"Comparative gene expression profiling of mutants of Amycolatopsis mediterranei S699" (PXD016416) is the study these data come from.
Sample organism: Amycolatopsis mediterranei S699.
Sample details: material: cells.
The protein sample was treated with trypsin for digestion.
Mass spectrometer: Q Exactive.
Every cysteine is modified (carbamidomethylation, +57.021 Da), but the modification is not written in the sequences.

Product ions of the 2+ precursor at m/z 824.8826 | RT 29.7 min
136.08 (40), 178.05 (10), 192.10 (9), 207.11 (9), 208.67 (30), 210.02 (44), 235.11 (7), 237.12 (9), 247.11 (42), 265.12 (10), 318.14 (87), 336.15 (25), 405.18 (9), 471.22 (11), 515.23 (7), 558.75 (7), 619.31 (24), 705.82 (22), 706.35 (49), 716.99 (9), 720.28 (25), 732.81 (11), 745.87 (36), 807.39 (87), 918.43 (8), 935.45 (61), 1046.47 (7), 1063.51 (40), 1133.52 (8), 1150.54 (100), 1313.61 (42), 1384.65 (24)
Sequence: YTAYSQQTSSNTAAR
Estimated probability: 0.99
Elemental formula: C68H105N21O27
Calculated monoisotopic mass: 1647.7489 Da
Error: +1.1 ppm
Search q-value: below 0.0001
From protein: PPE family domain-containing protein (RAM_47810, A0A9R0P823)
Residues: 207-221
Taxon: Amycolatopsis mediterranei
Measured neutral mass: 1647.751 Da
Residues whose order the peaks leave open: Y1-T2, S10-R15
Annotation: 136.08 = Y immonium, 207.11 = internal AY-CO, 235.11 = internal AY, 237.12 = a2+, 247.11 = b2-H2O+, 265.12 = b2+, 318.14 = b3-H2O+, 336.15 = b3+, 619.31 = y6+, 706.35 = y7+, 807.39 = y8+, 918.43 = y9-NH3+, 935.45 = y9+, 1046.47 = y10-NH3+, 1063.51 = y10+, 1133.52 = y11-NH3+, 1150.54 = y11+, 1313.61 = y12+, 1384.65 = y13+